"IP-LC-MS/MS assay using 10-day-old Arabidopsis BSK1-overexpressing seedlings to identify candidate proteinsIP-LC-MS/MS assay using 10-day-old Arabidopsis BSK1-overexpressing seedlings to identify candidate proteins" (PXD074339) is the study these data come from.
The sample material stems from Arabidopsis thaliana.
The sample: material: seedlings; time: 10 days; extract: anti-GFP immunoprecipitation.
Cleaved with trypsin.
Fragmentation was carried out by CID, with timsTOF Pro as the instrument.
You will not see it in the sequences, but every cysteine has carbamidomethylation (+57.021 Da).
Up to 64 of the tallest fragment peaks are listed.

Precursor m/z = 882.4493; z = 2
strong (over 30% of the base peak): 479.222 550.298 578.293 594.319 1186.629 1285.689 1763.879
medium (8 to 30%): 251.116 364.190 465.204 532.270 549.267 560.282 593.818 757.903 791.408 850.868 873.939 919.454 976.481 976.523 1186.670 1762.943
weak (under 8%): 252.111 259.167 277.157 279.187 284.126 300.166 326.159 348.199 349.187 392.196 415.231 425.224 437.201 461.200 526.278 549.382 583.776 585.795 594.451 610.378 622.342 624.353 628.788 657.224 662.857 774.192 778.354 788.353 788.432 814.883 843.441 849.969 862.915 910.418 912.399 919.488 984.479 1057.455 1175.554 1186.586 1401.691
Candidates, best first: {"SYLDVPIGQEINSSGGK": "fairly confident, 90%"}
Calculated monoisotopic mass: 1762.8737 Da
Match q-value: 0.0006
Specificity: one end was not made by the enzyme
Order not fixed by the main ion series: S1-L3, P6-I7, E10-I11, N12-S13, S14-K17
Identified fragments: 348.199 -> y_4; 549.267 -> y_6; 791.408 -> y_8; 919.454 -> y_9; 976.481 -> y_10; 1186.586 -> y_12; 593.818 -> y_12++; 1285.689 -> y_13; 364.190 -> b_3; 479.222 -> b_4; 578.293 -> b_5; 788.432 -> b_7; 461.200 -> b_4-H2O; 560.282 -> b_5-H2O; 550.298 -> a_5; 873.939 -> parent-NH3++; 594.319 -> y_12++ isotope